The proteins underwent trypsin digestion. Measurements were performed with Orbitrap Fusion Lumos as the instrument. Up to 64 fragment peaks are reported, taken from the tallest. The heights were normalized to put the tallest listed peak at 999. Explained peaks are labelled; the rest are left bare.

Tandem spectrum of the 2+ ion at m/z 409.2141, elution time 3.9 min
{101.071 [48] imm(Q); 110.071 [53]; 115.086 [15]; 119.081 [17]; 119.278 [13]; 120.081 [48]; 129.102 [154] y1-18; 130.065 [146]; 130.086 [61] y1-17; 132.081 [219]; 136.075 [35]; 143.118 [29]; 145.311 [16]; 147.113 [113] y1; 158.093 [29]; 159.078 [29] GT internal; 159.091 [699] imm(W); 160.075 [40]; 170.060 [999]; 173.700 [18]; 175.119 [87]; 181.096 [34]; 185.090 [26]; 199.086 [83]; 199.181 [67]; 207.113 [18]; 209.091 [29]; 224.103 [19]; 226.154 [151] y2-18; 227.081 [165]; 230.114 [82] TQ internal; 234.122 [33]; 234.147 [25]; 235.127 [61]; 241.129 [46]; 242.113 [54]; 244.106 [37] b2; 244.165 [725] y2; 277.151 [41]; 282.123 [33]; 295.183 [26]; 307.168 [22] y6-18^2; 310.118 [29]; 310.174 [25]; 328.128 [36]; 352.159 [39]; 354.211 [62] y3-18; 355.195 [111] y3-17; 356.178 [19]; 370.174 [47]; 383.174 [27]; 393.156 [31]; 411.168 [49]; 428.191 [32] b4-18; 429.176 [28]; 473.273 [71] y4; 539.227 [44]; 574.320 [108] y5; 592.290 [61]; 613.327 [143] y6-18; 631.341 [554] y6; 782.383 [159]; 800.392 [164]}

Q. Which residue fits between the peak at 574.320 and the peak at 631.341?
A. The gap comes to 57.021. The residue that fits is glycine (G), residue mass 57.021.

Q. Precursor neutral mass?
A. Using (m/z − 1.00728) × 2, the mass is 816.414 Da.

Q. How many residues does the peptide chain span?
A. 7 residues in total.

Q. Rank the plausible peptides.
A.
1) WGTTQPK, probability 98%

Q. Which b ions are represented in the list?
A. b2.

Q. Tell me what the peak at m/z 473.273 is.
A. At m/z 473.273: y4, corresponding to the last 4 residues (TQPK), charge 1+.

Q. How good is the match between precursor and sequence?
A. +0.8 ppm, based on a calculated m/z of 409.2138.